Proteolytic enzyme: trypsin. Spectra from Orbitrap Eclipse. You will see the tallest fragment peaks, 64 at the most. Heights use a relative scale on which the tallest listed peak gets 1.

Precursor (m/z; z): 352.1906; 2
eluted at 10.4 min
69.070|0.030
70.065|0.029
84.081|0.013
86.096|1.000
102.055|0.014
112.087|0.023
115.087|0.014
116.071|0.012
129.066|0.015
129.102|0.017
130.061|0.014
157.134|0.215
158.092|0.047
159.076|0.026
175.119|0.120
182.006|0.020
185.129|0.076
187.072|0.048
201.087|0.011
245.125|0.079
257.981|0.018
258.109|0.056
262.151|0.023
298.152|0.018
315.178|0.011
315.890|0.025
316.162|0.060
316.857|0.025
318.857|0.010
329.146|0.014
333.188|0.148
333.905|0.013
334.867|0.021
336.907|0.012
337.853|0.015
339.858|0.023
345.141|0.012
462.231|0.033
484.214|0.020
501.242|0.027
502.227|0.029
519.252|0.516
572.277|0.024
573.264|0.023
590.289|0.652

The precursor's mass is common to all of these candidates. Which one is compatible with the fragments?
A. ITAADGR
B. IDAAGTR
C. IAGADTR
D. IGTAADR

The answer is C, IAGADTR. Matched b and y ions: 3 for A, 3 for B, 5 for C and 2 for D.

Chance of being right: 95%
Assigned peaks:
86.096	imm. L/I
112.087	imm. R-NH3
129.066	int. AG
157.134	a2
158.092	y1-NH3
159.076	int. AD-CO
175.119	y1
185.129	b2
187.072	int. AD
345.141	int. GADT
462.231	y4
501.242	y5-H2O
502.227	y5-NH3
519.252	y5
572.277	y6-H2O
573.264	y6-NH3
590.289	y6